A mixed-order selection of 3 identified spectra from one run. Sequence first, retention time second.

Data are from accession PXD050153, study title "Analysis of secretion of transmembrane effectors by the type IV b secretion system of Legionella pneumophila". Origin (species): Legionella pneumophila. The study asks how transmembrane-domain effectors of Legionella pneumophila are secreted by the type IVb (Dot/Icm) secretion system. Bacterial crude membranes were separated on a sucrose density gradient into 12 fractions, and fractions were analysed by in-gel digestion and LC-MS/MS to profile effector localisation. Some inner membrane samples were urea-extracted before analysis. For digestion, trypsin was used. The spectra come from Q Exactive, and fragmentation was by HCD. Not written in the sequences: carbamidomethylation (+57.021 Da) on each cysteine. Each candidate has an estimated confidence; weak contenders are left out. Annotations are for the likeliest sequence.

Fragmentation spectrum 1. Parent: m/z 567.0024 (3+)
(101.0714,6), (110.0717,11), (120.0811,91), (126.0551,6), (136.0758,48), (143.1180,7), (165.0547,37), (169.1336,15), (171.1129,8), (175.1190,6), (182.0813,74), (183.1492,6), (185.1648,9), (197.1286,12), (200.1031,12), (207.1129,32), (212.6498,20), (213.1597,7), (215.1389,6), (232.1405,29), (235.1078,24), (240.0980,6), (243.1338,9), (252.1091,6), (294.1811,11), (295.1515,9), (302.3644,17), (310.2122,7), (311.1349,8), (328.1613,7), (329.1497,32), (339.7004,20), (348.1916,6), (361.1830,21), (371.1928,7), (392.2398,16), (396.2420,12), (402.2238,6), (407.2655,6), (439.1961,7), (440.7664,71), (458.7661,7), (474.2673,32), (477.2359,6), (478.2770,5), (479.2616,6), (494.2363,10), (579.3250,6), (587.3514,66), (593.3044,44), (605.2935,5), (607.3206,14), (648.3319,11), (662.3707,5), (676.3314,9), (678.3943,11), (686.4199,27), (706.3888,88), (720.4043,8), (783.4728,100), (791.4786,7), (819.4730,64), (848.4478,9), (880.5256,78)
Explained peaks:
  175.1190 y1+ +R
  232.1405 y2+ +G
  361.1830 y3+ +E
  474.2673 y4+ +L
  587.3514 y5+ +L
  294.1811 y5++
  686.4199 y6+ +V
  783.4728 y7+ +P
  392.2398 y7++
  880.5256 y8+ +P
  440.7664 y8++
  213.1597 b2+ +VL
  479.2616 b4+ +EH
  593.3044 b5+ +N
  706.3888 b6+ +I
  819.4730 b7+ +L
  458.7661 b8++ +P
  185.1648 a2+
  678.3943 a6+
  791.4786 a7+
  169.1336 int. PV-CO
  197.1286 int. PV
  215.1389 int. LE-CO
  243.1338 int. LE
  252.1091 int. HN
  310.2122 int. PVL
  407.2655 int. LPPV
  478.2770 int. HNIL
  494.2363 int. LEHN
  110.0717 Imm-H
Ranking: {"VLEHNILPPVLLEGR": "99%"}
Recorded at 39.6 min

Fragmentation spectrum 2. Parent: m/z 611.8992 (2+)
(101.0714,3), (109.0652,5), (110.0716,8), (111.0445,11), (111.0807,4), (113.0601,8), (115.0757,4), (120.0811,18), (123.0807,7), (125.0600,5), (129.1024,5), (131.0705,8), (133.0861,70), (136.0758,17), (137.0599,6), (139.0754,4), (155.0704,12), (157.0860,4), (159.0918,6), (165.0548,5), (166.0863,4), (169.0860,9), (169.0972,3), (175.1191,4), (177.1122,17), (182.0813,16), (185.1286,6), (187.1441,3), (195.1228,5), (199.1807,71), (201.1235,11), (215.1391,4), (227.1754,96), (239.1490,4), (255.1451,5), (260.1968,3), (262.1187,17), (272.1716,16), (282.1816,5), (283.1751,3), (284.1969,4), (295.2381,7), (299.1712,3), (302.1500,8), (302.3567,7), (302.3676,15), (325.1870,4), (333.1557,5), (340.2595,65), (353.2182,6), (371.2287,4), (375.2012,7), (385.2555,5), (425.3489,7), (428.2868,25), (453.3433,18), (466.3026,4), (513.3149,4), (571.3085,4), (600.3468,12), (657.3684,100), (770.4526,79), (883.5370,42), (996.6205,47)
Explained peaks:
  175.1191 y1+ +R
  272.1716 y2+ +P
  385.2555 y3+ +L
  513.3149 y4+ +Q
  600.3468 y5+ +S
  657.3684 y6+ +G
  770.4526 y7+ +I
  883.5370 y8+ +L
  996.6205 y9+ +L
  227.1754 b2+ +LI
  340.2595 b3+ +L
  453.3433 b4+ +L
  255.1451 y2-NH3+
  199.1807 a2+
  425.3489 a4+
  284.1969 int. LIG
  371.2287 int. LIGS
  101.0714 Imm-Q
Ranking: {"LILLIGSQLPR": "99%"}
Recorded at 43.7 min

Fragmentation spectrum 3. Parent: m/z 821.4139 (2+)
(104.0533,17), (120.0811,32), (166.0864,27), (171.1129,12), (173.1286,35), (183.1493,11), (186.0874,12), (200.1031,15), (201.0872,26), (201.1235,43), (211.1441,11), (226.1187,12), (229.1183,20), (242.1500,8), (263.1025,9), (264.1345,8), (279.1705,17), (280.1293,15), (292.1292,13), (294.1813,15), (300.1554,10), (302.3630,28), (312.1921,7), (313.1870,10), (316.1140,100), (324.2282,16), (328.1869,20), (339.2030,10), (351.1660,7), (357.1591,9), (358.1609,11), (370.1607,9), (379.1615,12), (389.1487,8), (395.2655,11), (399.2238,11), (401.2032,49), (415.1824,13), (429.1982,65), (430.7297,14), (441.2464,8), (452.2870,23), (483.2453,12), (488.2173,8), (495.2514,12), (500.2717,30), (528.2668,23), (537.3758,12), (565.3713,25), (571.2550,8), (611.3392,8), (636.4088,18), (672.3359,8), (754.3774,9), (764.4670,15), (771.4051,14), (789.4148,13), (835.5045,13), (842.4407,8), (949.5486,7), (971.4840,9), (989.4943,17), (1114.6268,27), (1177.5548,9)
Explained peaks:
  166.0864 y1+ +F
  279.1705 y2+ +L
  292.1292 b2+ +QY
  379.1615 b3+ +S
  789.4148 b7+
  989.4943 b9+ +AE
  1177.5548 b11+ +MG
  672.3359 b6-H2O+
  771.4051 b7-H2O+
  842.4407 b8-H2O+
  971.4840 b9-H2O+
  264.1345 a2+
  351.1660 a3+
  104.0533 Imm-M
  120.0811 Imm-F
Ranking: {"QYSPLTVAEMGVSLF": "99%"}
Recorded at 50.7 min